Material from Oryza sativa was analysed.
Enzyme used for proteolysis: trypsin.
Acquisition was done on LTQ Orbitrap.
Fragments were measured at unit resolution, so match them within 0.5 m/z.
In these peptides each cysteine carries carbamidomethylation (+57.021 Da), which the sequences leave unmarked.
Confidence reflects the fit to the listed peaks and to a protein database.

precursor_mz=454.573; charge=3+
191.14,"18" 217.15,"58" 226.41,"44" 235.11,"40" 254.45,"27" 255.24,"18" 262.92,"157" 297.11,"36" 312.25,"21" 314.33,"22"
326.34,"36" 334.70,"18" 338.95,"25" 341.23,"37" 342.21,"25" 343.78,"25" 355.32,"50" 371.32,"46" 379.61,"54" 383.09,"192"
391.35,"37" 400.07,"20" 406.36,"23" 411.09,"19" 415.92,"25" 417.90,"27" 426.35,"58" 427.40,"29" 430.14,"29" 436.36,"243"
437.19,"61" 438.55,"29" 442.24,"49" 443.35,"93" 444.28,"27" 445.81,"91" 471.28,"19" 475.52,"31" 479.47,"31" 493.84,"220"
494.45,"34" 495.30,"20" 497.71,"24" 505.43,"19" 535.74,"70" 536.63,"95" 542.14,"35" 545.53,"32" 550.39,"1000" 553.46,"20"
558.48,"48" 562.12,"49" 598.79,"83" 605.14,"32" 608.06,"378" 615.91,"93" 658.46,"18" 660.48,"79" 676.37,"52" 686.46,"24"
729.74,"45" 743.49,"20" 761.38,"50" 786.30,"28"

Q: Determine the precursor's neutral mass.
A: Using (m/z − 1.00728) × 3, the mass is 1360.697 Da.

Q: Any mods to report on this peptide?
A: None to report.

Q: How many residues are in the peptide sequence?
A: Length: 12 residues.

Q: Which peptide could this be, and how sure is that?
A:
1. FDLDNAQSVKPK (firm)

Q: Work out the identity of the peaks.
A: b2 (262.92) | y6++ (343.78) | y8++ (436.36) | y9++ (493.84) | y10++ (550.39) | y5 (558.48) | y11-H2O++ (598.79) | y11++ (608.06) | b6 (676.37) | y6 (686.46)

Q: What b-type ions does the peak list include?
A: b2 and b6.

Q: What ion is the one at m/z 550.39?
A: m/z 550.39 = y10++; the last 10 residues (LDNAQSVKPK), charge 2+.